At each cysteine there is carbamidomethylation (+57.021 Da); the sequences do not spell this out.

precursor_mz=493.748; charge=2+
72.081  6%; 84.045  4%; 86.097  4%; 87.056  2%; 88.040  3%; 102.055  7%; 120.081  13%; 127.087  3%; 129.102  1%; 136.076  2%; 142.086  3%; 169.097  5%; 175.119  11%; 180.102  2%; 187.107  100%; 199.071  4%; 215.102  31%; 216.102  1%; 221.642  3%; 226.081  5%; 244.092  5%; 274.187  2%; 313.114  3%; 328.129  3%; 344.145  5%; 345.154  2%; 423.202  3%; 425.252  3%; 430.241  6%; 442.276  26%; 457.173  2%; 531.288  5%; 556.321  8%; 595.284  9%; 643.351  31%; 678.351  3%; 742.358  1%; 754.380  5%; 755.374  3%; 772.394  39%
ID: DVESNPAVR
Reliability: 99%
Mods: none; Elemental formula: C40H67N13O16; Share of listed intensity explained: 79%; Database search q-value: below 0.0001; Source protein: Trifunctional enzyme subunit alpha, mitochondrial (A0A7M7GF85); Position in protein: 79-87; Organism: Nasonia vitripennis
Fragment ions: imm. V 72.081; imm. E-H2O 84.045; imm. N 87.056; a1 88.040; imm. E 102.055; PA internal 169.097; y1 175.119; a2 187.107; b2 215.102; y4 2+ 221.642; y2 274.187; b3 344.145; y4-NH3 425.252; y4 442.276; y5 556.321; y6 643.351; y7-H2O 754.380; y7-NH3 755.374; y7 772.394

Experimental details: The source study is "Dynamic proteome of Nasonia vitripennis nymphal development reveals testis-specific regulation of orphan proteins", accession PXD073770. The origin of the sample is Nasonia vitripennis. Proteolytic enzyme: trypsin. Which instrument? Q Exactive HF.